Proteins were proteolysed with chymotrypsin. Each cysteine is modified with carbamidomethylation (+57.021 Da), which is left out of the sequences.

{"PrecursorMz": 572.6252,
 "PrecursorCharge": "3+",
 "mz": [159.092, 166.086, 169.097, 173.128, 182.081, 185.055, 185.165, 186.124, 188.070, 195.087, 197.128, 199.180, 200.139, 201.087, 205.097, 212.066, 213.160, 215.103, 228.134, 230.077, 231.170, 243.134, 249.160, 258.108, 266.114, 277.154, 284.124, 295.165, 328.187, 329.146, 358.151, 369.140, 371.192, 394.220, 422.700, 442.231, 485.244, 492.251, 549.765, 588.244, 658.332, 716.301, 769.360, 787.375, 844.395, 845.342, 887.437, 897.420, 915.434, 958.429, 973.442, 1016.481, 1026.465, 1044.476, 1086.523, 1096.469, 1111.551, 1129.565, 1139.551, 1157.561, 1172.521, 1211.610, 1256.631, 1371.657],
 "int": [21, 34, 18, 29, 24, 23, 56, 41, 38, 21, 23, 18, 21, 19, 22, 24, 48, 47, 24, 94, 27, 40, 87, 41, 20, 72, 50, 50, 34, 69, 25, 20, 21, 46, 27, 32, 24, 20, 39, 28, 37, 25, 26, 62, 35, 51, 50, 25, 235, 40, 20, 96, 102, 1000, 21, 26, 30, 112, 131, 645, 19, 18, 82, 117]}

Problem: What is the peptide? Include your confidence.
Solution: AKGHYTEGAELVDNVL 0.99

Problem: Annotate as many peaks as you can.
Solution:
  186.12 KG internal
  195.09 GH internal
  200.14 b2
  201.09 AE internal
  213.16 y2-H2O
  215.10 VD internal
  230.08 DN internal
  231.17 y2
  243.13 EL internal
  258.11 EGA internal
  328.19 y3-NH3
  329.15 VDN internal
  358.15 GHY internal
  371.19 GAEL internal
  394.22 b4
  422.70 b8^2
  442.23 y4-H2O
  658.33 b6
  769.36 b7-H2O
  787.38 b7
  844.40 b8
  887.44 a9
  897.42 b9-H2O
  915.43 b9
  1016.48 a10
  1026.47 b10-H2O
  1044.48 b10
  1129.57 a11
  1139.55 b11-H2O
  1157.56 b11
  1256.63 b12
  1371.66 b13